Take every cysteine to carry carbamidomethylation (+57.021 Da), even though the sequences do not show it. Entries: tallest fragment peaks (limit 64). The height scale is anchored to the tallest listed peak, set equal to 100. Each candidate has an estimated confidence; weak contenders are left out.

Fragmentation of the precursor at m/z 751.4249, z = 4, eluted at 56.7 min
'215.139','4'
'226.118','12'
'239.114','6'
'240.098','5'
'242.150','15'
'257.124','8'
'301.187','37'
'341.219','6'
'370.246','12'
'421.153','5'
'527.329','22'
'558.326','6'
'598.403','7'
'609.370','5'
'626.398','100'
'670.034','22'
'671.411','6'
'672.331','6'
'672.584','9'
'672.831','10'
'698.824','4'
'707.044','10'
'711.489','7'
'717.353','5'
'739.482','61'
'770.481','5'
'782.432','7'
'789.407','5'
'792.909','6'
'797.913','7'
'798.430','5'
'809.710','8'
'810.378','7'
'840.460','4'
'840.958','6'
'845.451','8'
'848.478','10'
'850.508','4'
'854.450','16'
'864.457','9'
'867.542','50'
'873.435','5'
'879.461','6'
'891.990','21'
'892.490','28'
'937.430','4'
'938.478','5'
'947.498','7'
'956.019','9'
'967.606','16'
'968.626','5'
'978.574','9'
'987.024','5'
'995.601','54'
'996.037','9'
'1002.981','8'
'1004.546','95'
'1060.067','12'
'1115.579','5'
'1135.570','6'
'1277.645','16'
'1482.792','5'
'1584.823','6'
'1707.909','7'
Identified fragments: {"301.19": "y3 +PGK", "558.33": "y6 +GSL", "671.41": "y7 +L", "770.48": "y8 +V", "848.48": "y17²⁺", "891.99": "y18²⁺ +S", "956.02": "y19²⁺ +Q", "1004.55": "y20²⁺ +P", "670.03": "y20³⁺", "527.33": "b4", "626.40": "b5 +V", "739.48": "b6 +L", "370.25": "b6²⁺", "867.54": "b7 +Q", "995.60": "b8 +Q", "242.15": "y5-H2O²⁺", "947.50": "y19-NH3²⁺", "996.04": "y20-NH3²⁺", "1060.07": "y21-NH3²⁺", "609.37": "b5-NH3", "850.51": "b7-NH3", "978.57": "b8-NH3", "598.40": "a5", "711.49": "a6", "967.61": "a8", "215.14": "internal IT", "226.12": "internal QP", "257.12": "internal QQ", "341.22": "internal VLQ", "892.49": "y18²⁺ isotope"}
Hits: {"[Carbamyl]-RITLVLQQPQSGGPQGHRHVVLGSLPGK": "strong"}
PTMs: carbamylation on the N-terminus
Formula: C131H220N44O37
Error: +0.6 ppm
Organism: Homo sapiens
Precursor neutral mass: 3001.670 Da

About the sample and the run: Biological source: Homo sapiens. The sample: strain: U2OS; treatment: untreated; time: 0 h; extract: His10-SUMO-2 conjugate purification (denaturing). Enzyme used for proteolysis: trypsin. Fragmentation by HCD.